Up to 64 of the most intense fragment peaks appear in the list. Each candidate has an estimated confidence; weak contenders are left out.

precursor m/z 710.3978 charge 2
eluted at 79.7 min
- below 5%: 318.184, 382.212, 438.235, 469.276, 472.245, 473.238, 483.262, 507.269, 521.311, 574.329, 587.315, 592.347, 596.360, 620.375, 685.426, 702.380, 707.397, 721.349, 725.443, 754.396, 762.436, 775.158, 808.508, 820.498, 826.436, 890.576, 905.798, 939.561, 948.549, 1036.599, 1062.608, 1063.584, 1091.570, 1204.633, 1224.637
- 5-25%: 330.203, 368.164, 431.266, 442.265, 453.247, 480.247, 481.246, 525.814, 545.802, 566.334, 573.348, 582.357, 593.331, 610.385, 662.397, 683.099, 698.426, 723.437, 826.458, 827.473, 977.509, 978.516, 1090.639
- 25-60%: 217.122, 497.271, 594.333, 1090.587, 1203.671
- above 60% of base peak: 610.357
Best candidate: YGFLLPASQIIPT (99%)
Modified residues: none
Monoisotopic mass: 1418.7810 Da
Bonds covered: 6 of 12
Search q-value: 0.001
Source protein: Carboxypeptidase A1 (CPA1, P00730)
Organism: Bos taurus
Order taken from the database: Y1-F3, P6-Q9, P12-T13
Peaks accounted for: y2 +PT 217.122; y3 +I 330.203; y8 826.458; y9 +L 939.561; b3 +YGF 368.164; b4 +L 481.246; b5 +L 594.333; b9 977.509; b10 +I 1090.587; b11 +I 1203.671; a4 453.247; a5 566.334; internal GFL 318.184; internal GFLL 431.266; internal SQII 442.265; internal PASQI 497.271; internal PASQII 610.357; b9 M+1 978.516

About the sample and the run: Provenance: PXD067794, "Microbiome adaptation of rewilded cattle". The biological source of the sample is Bos taurus. Sample details: material: feces; setting: rewilded free-ranging herd, forest and coastal foraging; extract: microbial cell protein, in-gel tryptic digest. Proteins were proteolysed with trypsin. Spectra were acquired on timsTOF Pro.